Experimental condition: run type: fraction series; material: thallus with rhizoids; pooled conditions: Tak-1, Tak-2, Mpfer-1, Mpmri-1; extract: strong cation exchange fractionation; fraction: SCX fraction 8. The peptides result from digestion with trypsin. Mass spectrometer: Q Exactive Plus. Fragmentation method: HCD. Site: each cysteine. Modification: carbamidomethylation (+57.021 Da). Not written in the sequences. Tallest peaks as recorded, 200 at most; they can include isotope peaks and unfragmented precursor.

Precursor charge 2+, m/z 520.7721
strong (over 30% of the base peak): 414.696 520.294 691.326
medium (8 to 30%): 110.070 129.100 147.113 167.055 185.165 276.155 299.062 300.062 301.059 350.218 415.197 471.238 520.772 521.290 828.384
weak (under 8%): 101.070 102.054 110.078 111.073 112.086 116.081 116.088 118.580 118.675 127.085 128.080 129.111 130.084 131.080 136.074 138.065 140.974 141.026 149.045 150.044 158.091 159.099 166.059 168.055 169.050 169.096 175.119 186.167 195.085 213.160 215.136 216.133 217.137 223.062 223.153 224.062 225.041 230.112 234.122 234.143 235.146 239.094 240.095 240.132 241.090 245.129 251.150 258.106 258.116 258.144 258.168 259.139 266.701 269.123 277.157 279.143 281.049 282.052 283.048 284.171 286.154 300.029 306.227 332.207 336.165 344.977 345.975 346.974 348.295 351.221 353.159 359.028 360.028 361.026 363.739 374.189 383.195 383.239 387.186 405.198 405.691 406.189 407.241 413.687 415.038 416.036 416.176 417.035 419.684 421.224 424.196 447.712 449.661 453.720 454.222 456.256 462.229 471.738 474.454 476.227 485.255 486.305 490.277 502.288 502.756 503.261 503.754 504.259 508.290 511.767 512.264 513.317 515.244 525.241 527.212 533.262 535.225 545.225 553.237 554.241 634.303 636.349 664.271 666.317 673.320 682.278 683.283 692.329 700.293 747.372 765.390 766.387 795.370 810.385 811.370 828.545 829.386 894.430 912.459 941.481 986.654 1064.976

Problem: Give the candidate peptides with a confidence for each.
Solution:
1. VLHGTQEEK [99%]

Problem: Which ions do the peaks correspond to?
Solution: 147.113 is y1+ +K | 276.155 is y2+ +E | 405.198 is y3+ +E | 533.262 is y4+ +Q | 634.303 is y5+ +T | 691.326 is y6+ +G | 828.384 is y7+ +H | 414.696 is y7++ | 471.238 is y8++ +L | 213.160 is b2+ +VL | 350.218 is b3+ +H | 407.241 is b4+ +G | 508.290 is b5+ +T | 636.349 is b6+ +Q | 765.390 is b7+ +E | 383.195 is b7++ | 894.430 is b8+ +E | 129.100 is y1-H2O+ | 130.084 is y1-NH3+ | 258.144 is y2-H2O+ | 387.186 is y3-H2O+ | 515.244 is y4-H2O+ | 673.320 is y6-H2O+ | 405.691 is y7-H2O++ | 462.229 is y8-H2O++ | 332.207 is b3-H2O+ | 490.277 is b5-H2O+ | 747.372 is b7-H2O+ | 374.189 is b7-H2O++ | 185.165 is a2+ | 511.767 is precursor-H2O++ | 520.772 is precursor++ | 195.085 is HG internal | 223.153 is LH-CO internal | 230.112 is TQ internal | 251.150 is LH internal | 258.106 is QE internal | 416.176 is GTQE internal | 424.196 is HGTQ internal | 101.070 is immonium Q | 102.054 is immonium E | 110.070 is immonium H | 111.073 is immonium H 13C | 186.167 is a2+ 13C | 277.157 is y2+ 13C | 351.221 is b3+ 13C | 406.189 is y7-H2O++ 13C | 415.197 is y7++ 13C | 471.738 is y8++ 13C | 512.264 is precursor-H2O++ 13C | 692.329 is y6+ 13C | 766.387 is b7+ 13C | 829.386 is y7+ 13C

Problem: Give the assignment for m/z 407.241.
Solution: You are looking at b4+ at m/z 407.241, which corresponds to the first 4 residues (VLHG), charge 1+.

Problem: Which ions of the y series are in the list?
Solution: y1, y2, y3, y4, y5, y6, y7 and y8.